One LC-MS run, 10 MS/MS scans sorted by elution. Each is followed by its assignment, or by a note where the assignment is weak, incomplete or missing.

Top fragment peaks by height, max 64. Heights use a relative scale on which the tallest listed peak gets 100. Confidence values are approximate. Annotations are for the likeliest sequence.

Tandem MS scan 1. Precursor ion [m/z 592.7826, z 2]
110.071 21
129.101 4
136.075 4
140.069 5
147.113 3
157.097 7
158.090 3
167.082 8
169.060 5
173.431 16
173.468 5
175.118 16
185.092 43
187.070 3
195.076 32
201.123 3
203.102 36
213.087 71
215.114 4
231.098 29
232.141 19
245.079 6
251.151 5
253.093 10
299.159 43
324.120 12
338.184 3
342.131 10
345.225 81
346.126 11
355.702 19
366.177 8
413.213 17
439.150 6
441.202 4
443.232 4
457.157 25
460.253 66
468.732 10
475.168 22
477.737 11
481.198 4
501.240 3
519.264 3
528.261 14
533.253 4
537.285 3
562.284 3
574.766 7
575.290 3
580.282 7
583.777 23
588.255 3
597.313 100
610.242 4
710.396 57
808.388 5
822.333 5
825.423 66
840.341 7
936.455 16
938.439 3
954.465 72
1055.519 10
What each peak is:
597.313 → y5
345.225 → y3
954.465 → y8
213.087 → b2-H2O
460.253 → y4
825.423 → y7
710.396 → y6
299.159 → y5^2
203.102 → a2
231.098 → b2
457.157 → b4-H2O
583.777 → p-H2O^2
475.168 → b4
110.071 → immonium H
232.141 → y2
355.702 → y6^2
413.213 → y7^2
936.455 → y8-H2O
175.118 → y1
528.261 → y9^2
346.126 → internal TED
477.737 → y8^2
342.131 → b3-H2O
468.732 → y8-H2O^2
253.093 → internal HD
1055.519 → y9
366.177 → internal DLH
580.282 → y5-NH3
840.341 → b7
245.079 → internal ED
822.333 → b7-H2O
251.151 → internal LH
215.114 → y2-NH3
158.090 → y1-NH3
588.255 → b5
Possible identities: {"(+42.01)-STEDLHDLGR": 0.90}
Mods: acetylation on the N-terminus; Precursor mass error: +3.1 ppm; Matched intensity: 82%; Taxon: Fusobacterium nucleatum

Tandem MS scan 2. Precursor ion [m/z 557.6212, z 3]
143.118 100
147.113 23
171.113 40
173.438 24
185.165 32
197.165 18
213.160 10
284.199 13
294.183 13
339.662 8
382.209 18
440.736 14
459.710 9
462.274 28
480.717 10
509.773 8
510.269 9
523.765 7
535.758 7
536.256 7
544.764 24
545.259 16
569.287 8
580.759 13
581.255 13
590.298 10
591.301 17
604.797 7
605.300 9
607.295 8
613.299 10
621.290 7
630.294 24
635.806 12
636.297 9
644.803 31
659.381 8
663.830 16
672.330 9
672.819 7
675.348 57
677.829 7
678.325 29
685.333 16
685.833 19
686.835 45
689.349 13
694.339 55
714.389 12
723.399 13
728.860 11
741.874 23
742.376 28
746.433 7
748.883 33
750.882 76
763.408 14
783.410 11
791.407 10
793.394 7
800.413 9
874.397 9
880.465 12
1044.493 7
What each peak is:
143.118 → a2
750.882 → y14^2
694.339 → y13^2
171.113 → b2
185.165 → internal VI-CO
644.803 → y12^2
678.325 → b7
742.376 → y14-NH3^2
462.274 → y4
741.874 → y14-H2O^2
147.113 → y1
685.833 → y13-NH3^2
685.333 → y13-H2O^2
763.408 → a8
440.736 → y8^2
294.183 → y2
284.199 → b3
635.806 → y12-H2O^2
880.465 → y8
783.410 → y7
213.160 → internal VI
791.407 → b8
636.297 → y12-NH3^2
800.413 → y15^2
621.290 → b6
Possible identities: {"AVIVAEGIPGTYPAFK with a calcium ion in place of two protons (+37.947 Da); the site is not settled": 0.90}
Taxon: Fusobacterium nucleatum

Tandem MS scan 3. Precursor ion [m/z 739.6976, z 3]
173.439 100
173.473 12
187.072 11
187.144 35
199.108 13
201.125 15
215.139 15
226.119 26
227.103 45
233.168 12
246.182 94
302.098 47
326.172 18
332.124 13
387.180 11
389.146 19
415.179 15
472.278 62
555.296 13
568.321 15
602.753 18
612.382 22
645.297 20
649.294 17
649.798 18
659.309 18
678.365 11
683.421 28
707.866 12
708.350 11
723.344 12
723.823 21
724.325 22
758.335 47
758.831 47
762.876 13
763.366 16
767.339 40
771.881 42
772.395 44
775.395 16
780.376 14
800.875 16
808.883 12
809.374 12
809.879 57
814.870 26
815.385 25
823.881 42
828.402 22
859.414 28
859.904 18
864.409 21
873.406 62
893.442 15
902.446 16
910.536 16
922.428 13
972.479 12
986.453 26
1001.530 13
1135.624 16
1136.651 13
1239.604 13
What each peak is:
246.182 → y2
472.278 → y4
873.406 → b15^2
758.831 → b13-NH3^2
302.098 → b3
758.335 → b13-H2O^2
227.103 → internal PE
772.395 → b7
771.881 → y13^2
823.881 → b14^2
767.339 → b13^2
986.453 → b17^2
814.870 → b14-H2O^2
724.325 → b12^2 iso1
723.823 → b12^2
864.409 → b15-H2O^2
326.172 → internal VPE
602.753 → b10^2
763.366 → y13-NH3^2
201.125 → internal SI
415.179 → b4
893.442 → y15-NH3^2
199.108 → internal PE-CO
762.876 → y13-H2O^2
723.344 → y12^2
187.072 → b2
Possible identities: {"ADDLFIPEHQLESIVPEVK + a calcium ion in place of two protons (+37.947 Da) (site open)": 0.45, "ADDLFLPEHQLESIVPEVK with a calcium ion in place of two protons (+37.947 Da); the site is not settled": 0.45}
I/L variants: identical fragment masses.

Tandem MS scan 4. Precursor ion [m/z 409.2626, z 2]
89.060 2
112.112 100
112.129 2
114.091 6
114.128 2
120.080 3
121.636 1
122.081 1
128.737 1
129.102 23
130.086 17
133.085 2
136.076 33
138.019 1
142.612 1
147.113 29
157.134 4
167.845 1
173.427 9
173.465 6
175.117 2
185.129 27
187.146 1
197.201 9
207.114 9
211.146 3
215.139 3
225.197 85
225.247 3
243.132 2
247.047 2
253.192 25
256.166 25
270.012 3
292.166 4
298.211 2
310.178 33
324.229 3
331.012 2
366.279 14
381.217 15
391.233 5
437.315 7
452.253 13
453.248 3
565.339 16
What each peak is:
112.112 → a1
225.197 → a2
136.076 → immonium Y
310.178 → y2
147.113 → y1
185.129 → internal LA
256.166 → internal LAA
253.192 → b2
129.102 → y1-H2O
130.086 → y1-NH3
565.339 → y5
381.217 → y3
366.279 → b3
452.253 → y4
437.315 → b4
157.134 → internal LA-CO
292.166 → y2-H2O
Possible identities: {"(+26.02)-IILAAYK": 0.90}
Mods: an acetaldehyde adduct on the N-terminus; Precursor mass error: -0.3 ppm; Matched intensity: 84%; Taxon: Fusobacterium nucleatum

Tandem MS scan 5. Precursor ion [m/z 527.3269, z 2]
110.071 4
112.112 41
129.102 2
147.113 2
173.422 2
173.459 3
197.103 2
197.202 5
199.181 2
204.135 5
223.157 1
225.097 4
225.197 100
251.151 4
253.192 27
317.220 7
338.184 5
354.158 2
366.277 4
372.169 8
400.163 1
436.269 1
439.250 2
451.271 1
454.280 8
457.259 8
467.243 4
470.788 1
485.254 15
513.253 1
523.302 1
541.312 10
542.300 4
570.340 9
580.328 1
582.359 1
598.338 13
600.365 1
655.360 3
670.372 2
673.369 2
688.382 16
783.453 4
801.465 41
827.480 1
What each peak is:
225.197 → a2
112.112 → a1
801.465 → y7
253.192 → b2
688.382 → y6
485.254 → internal LFSH
541.312 → y5
372.169 → internal FSH
454.280 → y4
317.220 → y3
204.135 → y2
338.184 → internal SHL
783.453 → y7-H2O
251.151 → internal HL
110.071 → immonium H
366.277 → b3
225.097 → internal SH
354.158 → internal FSH-H2O
197.103 → internal SH-CO
670.372 → y6-H2O
129.102 → y1-H2O
147.113 → y1
523.302 → y5-H2O
436.269 → y4-H2O
223.157 → internal HL-CO
Possible identities: {"(+26.02)-LILFSHLGK": 0.70}

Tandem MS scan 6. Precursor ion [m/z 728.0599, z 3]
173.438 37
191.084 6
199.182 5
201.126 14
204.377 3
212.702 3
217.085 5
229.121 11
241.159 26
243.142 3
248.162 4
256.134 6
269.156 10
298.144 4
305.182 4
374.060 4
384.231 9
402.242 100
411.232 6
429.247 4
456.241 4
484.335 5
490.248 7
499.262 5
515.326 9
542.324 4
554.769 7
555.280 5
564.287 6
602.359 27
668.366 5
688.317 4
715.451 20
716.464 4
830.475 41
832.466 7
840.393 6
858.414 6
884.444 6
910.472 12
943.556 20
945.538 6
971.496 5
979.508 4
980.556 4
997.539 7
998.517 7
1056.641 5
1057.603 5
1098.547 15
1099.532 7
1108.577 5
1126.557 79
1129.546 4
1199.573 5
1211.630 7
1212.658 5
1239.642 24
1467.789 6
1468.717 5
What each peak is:
402.242 → y4
1126.557 → b9
830.475 → y8
602.359 → y6
241.159 → a2
1239.642 → b10
943.556 → y9
715.451 → y7
201.126 → internal IS
910.472 → b7
229.121 → internal ID
269.156 → b2
384.231 → y4-H2O
515.326 → y5
490.248 → b8-H2O^2
554.769 → b9-H2O^2
256.134 → internal PGT
217.085 → internal ES
499.262 → b8^2
1056.641 → y10
979.508 → b8-H2O
305.182 → y3
248.162 → y2
Possible identities: {"(+26.02)-ELNERLESEIIDISLPGTK": 0.80}

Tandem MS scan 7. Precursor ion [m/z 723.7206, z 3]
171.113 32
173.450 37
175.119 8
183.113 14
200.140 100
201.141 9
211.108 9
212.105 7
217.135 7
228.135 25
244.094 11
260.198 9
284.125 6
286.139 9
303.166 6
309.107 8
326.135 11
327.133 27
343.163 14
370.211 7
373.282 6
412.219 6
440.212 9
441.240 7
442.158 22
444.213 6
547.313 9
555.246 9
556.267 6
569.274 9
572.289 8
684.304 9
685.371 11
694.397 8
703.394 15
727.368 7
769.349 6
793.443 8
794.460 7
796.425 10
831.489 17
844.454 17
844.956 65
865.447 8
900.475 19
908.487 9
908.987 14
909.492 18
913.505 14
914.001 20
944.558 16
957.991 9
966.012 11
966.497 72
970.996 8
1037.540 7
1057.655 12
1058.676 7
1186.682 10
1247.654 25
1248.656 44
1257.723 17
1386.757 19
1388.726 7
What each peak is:
200.140 → a2
228.135 → b2
442.158 → internal DPND
914.001 → y16^2 iso1
1386.757 → y12
1257.723 → y11
831.489 → y7
703.394 → y6
343.163 → b3
913.505 → y16^2
1057.655 → y9
685.371 → y12-NH3^2
326.135 → b3-NH3
1186.682 → y10
211.108 → b2-NH3
260.198 → y2
440.212 → b4
970.996 → y17^2
412.219 → a4
373.282 → y3
Possible identities: {"NIDPNDIEAEIIKNTDLIK with an M+1 precursor": 0.99}
Mods: none; Matched intensity: 35%; Taxon: Fusobacterium nucleatum

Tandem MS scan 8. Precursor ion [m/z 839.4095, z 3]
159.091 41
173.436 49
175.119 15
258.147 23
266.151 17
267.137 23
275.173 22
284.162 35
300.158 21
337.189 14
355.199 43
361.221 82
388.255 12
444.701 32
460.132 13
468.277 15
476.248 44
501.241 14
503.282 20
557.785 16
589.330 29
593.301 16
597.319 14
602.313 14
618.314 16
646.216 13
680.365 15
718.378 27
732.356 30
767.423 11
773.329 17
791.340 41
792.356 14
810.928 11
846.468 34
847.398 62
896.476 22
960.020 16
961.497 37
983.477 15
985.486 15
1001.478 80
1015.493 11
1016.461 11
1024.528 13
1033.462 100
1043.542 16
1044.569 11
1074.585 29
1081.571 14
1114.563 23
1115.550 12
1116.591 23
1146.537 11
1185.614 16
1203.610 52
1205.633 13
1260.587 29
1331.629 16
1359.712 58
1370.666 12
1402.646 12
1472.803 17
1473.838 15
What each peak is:
1033.462 → y8
1001.478 → b8
791.340 → b6
159.091 → immonium W
444.701 → b7^2
732.356 → y6
1260.587 → y11
258.147 → a2
1114.563 → b9
275.173 → y2
503.282 → y4
773.329 → b6-H2O
1185.614 → b10
593.301 → b10^2
618.314 → y5
557.785 → b9^2
1331.629 → y12
983.477 → b8-H2O
985.486 → y18-H2O^2
501.241 → b8^2
460.132 → internal DNDD
1402.646 → y13
388.255 → y3
1370.666 → b13
1146.537 → y9
Possible identities: {"(+42.01)-DKWGDFPIIAAGGIWDNDDIQK": 0.50}

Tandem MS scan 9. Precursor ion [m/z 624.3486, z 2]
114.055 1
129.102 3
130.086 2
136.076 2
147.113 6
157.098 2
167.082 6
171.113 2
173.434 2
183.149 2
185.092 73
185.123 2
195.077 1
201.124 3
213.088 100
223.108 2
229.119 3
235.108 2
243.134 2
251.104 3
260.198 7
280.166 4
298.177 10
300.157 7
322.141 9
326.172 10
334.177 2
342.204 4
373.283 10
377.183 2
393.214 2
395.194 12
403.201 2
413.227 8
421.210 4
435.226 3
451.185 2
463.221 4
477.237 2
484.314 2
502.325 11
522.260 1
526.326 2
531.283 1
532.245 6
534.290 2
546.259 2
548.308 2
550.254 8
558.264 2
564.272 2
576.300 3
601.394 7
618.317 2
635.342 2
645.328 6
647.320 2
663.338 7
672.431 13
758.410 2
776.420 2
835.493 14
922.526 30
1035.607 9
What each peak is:
213.088 → b2
185.092 → a2
922.526 → y8
835.493 → y7
672.431 → y6
395.194 → b4-H2O
502.325 → y4
326.172 → b3
298.177 → a3
373.283 → y3
322.141 → internal SYA
1035.607 → y9
601.394 → y5
260.198 → y2
300.157 → internal AVE
147.113 → y1
342.204 → internal VEL
421.210 → internal SYAV
463.221 → internal YAVE
229.119 → internal VE
435.226 → internal ALSY
201.124 → internal LS
129.102 → y1-H2O
251.104 → internal SY
136.076 → immonium Y
223.108 → internal SY-CO
171.113 → internal AV
235.108 → internal YA
484.314 → y4-H2O
243.134 → internal EL
334.177 → internal YAV
130.086 → y1-NH3
114.055 → a1
195.077 → b2-H2O
Possible identities: {"(+26.02)-DALSYAVELLK": 0.45, "(+26.02)-DAISYAVELLK": 0.45}
I/L variants: identical fragment masses.

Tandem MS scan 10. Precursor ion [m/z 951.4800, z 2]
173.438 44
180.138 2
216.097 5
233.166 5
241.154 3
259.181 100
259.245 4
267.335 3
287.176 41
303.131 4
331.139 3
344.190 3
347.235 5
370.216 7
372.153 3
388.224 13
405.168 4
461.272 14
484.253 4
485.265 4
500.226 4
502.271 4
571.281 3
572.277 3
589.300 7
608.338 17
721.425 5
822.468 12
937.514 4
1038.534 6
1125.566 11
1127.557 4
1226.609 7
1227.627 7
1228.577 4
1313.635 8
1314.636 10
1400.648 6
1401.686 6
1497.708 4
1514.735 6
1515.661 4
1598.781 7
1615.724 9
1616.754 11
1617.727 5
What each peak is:
259.181 → a2
287.176 → b2
608.338 → y5
461.272 → y4
388.224 → b3
822.468 → y7
1125.566 → y10
1314.636 → y12 iso1
1313.635 → y12
1226.609 → y11
589.300 → b5
1598.781 → y15-NH3
370.216 → b3-H2O
1038.534 → y9
1514.735 → y14
216.097 → internal TN
721.425 → y6
347.235 → y3
937.514 → y8
1497.708 → y14-NH3
303.131 → internal TNS
502.271 → b4
484.253 → b4-H2O
571.281 → b5-H2O
572.277 → b5-NH3
Possible identities: {"(+26.02)-FLTNSSTSTDTLFNSIK": 0.85}
Mods: an acetaldehyde adduct on the N-terminus; Precursor mass error: +1.9 ppm; Matched intensity: 69%; Taxon: Fusobacterium nucleatum

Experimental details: Source species: Fusobacterium nucleatum subsp. nucleatum ATCC 23726. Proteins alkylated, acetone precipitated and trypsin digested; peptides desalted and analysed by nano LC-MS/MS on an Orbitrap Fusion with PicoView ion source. Sample conditions: strain: ATCC 23726. Peptides were produced with trypsin as the protease. Acquisition details: instrument Orbitrap Fusion, fragmentation HCD.